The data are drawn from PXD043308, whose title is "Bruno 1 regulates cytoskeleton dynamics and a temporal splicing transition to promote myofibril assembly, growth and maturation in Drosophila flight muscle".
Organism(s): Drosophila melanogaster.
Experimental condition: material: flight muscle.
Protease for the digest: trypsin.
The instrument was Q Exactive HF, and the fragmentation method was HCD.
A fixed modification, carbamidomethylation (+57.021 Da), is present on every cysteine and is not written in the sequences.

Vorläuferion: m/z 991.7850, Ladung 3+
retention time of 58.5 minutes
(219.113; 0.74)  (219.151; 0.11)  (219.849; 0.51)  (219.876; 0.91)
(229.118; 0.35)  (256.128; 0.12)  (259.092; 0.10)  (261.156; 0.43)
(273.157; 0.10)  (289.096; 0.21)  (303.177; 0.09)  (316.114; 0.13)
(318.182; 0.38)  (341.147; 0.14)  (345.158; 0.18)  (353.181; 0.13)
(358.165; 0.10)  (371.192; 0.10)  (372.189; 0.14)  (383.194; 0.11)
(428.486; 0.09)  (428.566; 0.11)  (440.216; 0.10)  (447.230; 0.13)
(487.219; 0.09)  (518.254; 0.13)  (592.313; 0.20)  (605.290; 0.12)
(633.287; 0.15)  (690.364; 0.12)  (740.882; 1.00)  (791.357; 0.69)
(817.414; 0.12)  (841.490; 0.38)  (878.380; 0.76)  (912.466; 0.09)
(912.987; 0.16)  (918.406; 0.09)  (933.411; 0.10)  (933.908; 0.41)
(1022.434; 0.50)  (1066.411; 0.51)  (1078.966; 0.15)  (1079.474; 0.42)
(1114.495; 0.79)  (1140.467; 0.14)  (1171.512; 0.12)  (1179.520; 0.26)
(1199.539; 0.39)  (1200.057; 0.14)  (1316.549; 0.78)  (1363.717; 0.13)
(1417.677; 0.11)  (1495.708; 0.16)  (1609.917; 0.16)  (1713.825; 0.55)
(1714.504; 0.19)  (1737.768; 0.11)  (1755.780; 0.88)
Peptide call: AFVEEGIALCQPDQVHICDGSEQENK (99%)
Elemental formula: C124H193N35O46S2 | Calculated mass: 2972.3280 Da | Error: +1.7 ppm | Matched intensity: 59% | Bonds covered: 14 of 25 | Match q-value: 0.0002 | From protein: Phosphoenolpyruvate carboxykinase [GTP] (Pepck1, P20007) | Residues: 54-79 | Stretches of unproven order: A1-F2, C10-Q11, P12-V15, H16-I17, C18-D19, G20-E22, Q23-E24, N25-K26
Matched peaks:
b2: 219.11
internal VE: 229.12
internal EE: 259.09
y2: 261.16
internal CQ: 289.10
internal EEG: 316.11
b3: 318.18
internal QPD: 341.15
internal ALC: 345.16
internal EGIA: 371.19
y3-18: 372.19
internal PDQV: 440.22
b4: 447.23
y4: 518.25
a6: 605.29
b6: 633.29
y7: 791.36
b8: 817.41
y15(2+): 878.38
b9-18: 912.47
y16-18(2+): 933.41
y16-17(2+): 933.91
y17(2+): 1022.43
y9: 1066.41
y18(2+): 1078.97
y19(2+): 1114.50
y21(2+): 1199.54
y11: 1316.55
y15-18: 1737.77
y15: 1755.78